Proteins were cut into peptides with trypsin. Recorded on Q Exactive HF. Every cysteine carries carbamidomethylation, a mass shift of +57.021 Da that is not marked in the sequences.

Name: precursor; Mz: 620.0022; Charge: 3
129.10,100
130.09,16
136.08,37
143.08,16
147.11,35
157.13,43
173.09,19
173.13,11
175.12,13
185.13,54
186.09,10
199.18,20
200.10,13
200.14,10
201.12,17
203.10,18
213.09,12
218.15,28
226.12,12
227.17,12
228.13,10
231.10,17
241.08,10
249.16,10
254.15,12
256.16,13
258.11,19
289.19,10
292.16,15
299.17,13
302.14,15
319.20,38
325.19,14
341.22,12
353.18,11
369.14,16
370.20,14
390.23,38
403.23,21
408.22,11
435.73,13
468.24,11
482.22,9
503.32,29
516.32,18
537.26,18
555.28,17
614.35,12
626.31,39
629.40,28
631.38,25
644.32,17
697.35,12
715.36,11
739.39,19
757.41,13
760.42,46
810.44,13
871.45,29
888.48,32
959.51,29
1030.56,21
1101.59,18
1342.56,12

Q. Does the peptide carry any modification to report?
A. Modifications to report: none.

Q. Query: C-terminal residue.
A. Lysine (K).

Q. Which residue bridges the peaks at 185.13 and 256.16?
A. Gap of 71.03 observed, consistent with residue mass 71.04 for alanine (A).

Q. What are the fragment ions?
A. y1 +K = 147.11; y2 +A = 218.15; y3 +T = 319.20; y4 +A = 390.23; y5 +L = 503.32; y6 +Q = 631.38; y7 +E = 760.42; y8 +Q = 888.48; y9 +A = 959.51; y10 +A = 1030.56; y11 +A = 1101.59; b2 +LA = 185.13; b3 +A = 256.16; b7 = 644.32; b8 +L = 757.41; y1-H2O = 129.10; y1-NH3 = 130.09; y2-H2O = 200.14; y2-NH3 = 201.12; y6-NH3 = 614.35; y8-NH3 = 871.45; y8-H2O²⁺ = 435.73; b5-H2O = 468.24; b7-H2O = 626.31; b8-H2O = 739.39; b9-H2O = 810.44; a2 = 157.13; int AA = 143.08; int AT = 173.09; int AQ = 200.10; int TE-CO = 203.10; int TE-H2O = 213.09; int TE = 231.10; int QE = 258.11; int ATE = 302.14

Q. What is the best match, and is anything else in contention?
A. LAATEASLAAAQEQLATAK
Estimated confidence: 0.99